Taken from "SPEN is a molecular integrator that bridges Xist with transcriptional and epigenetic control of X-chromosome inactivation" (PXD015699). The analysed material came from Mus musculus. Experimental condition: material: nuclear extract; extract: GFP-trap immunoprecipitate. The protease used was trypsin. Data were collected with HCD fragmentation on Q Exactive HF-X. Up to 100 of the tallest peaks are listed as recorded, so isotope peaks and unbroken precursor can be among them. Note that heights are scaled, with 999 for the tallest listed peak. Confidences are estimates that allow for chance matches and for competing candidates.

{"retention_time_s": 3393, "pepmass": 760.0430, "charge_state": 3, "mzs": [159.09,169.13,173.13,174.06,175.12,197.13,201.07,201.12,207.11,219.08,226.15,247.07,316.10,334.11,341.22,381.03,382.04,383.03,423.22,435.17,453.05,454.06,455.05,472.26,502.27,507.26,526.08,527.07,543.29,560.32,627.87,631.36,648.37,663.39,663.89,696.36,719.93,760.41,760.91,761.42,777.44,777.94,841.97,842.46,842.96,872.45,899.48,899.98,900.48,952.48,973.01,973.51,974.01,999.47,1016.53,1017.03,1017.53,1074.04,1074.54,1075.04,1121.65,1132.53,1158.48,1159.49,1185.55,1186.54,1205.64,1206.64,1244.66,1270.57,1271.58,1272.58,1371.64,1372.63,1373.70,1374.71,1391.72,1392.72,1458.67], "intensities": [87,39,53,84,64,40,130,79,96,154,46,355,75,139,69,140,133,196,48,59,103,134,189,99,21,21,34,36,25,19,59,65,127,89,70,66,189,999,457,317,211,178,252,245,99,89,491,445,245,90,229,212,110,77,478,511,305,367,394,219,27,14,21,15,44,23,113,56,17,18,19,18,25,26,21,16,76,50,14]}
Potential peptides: {"MDSFDEDLARPSGLLAQERK": "99%"}
Modifications: none
Molecular formula: C96H156N28O34S
Calculated monoisotopic mass: 2277.1059 Da
Precursor mass error: +0.5 ppm
Bond coverage: 11 of 19
Source protein: Thyroid hormone receptor-associated protein 3 (Thrap3, Q569Z6)
Location: 570-589
Species: Mus musculus
Observed mass: 2277.107 Da
Order not shown by the fragments: R10-L15, Q17-K20
Assigned peaks: 1017.03: y18 2+ isotope, 899.48: y16 2+, 1016.53: y18 2+, 899.98: y16 2+ isotope, 1074.54: y19 2+ isotope, 1074.04: y19 2+, 247.07: b2, 1017.53: y18 2+ 2nd isotope, 841.97: y15 2+, 842.46: y15 2+ isotope, 900.48: y16 2+ 2nd isotope, 973.01: y17 2+, 1075.04: y19 2+ 2nd isotope, 973.51: y17 2+ isotope, 777.44: y14 2+, 719.93: y13 2+, 777.94: y14 2+ isotope, 219.08: a2, 334.11: b3, 974.01: y17 2+ 2nd isotope, 842.96: y15 2+ 2nd isotope, 663.39: y12 2+, 316.10: b3-H2O, 663.89: y12 2+ isotope, 631.36: y5, 627.87: y11 2+, 543.29: y4-NH3, 560.32: y4